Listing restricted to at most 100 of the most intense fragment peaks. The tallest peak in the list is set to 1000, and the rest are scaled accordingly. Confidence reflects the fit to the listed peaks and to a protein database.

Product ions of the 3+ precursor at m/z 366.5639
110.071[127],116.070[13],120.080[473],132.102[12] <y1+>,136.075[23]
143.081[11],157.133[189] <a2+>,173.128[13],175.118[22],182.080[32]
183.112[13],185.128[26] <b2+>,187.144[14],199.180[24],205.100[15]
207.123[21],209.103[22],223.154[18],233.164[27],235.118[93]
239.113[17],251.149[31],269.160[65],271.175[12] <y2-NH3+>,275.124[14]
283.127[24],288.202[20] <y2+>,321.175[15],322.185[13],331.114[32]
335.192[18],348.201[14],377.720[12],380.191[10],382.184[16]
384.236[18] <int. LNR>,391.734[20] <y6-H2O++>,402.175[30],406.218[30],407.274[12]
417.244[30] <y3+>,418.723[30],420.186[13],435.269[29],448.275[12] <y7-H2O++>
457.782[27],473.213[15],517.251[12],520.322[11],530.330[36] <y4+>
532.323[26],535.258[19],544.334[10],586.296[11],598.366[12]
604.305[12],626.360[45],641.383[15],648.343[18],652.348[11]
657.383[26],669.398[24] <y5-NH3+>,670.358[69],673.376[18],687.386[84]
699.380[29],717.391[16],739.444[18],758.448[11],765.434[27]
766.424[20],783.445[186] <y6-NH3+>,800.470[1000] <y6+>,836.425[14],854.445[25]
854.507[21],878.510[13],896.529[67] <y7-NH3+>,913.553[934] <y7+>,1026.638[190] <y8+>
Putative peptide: ALLNRLERI, 0.99
Calculated mass: 1096.6717 Da
Precursor error: -1.6 ppm
Share of listed intensity explained: 58%
Bonds covered: 7 of 8
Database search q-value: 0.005
From protein: Aftiphilin (AFTPH, Q6ULP2)
Position in protein: 647-655
Observed mass: 1096.670 Da

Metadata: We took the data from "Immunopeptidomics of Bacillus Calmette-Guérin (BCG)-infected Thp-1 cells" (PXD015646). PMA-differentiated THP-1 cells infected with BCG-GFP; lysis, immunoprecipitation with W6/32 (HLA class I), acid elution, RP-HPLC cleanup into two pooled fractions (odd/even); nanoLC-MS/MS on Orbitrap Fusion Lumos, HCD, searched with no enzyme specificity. Sample conditions: organism: Homo sapiens infected with Mycobacterium bovis BCG; strain: THP-1; material: macrophage-like cells (PMA-differentiated); treatment: infection with BCG-GFP; extract: HLA class I-bound peptides (W6/32 immunoprecipitation); fraction: pooled even HPLC fractions. Which protease was used? None; the peptides were measured undigested. The mass spectrometer was Orbitrap Fusion Lumos.